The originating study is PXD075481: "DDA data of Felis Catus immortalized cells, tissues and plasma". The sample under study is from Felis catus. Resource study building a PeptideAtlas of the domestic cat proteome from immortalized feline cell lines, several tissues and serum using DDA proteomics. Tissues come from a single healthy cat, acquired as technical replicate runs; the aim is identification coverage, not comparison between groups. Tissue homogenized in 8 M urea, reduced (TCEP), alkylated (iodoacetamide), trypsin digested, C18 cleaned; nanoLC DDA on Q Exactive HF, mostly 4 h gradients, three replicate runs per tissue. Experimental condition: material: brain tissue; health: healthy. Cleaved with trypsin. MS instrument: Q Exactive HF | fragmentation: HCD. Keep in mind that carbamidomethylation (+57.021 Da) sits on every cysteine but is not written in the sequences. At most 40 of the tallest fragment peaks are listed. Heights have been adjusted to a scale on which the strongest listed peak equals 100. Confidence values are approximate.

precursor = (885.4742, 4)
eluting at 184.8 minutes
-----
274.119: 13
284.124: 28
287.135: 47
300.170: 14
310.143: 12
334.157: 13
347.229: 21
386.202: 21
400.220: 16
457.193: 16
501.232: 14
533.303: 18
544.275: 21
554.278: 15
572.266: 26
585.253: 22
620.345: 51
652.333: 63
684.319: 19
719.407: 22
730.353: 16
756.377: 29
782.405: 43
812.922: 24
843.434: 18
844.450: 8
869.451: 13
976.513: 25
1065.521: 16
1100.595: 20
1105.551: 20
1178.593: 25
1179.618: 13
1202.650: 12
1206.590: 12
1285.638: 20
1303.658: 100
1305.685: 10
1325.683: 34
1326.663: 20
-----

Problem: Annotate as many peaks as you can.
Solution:
internal-SW 274.119
internal-PEG 284.124
internal-TGQ 287.135
internal-WL 300.170
internal-FW 334.157
y3 347.229
internal-VTGQ 386.202
internal-TGQI 400.220
internal-PTEE 457.193
y4 533.303
y9-H2O(2+) 544.275
b6 572.266
internal-PTEEQ 585.253
y5 620.345
y11(2+) 652.333
internal-PTEEQV 684.319
y6 719.407
internal-PEGLFW 730.353
b14(2+) 756.377
b8 782.405
b15(2+) 812.922
y15-NH3(2+) 843.434
b16(2+) 869.451
y8 976.513
b11 1065.521
y9 1105.551
b12 1178.593
y10 1206.590
y11-H2O 1285.638
y11 1303.658
b13 1325.683

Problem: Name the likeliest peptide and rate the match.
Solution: AKGGEEPLPEGLFWLLVTGQIPTEEQVSWLSK
How sure: 0.99
Alternative assignments: -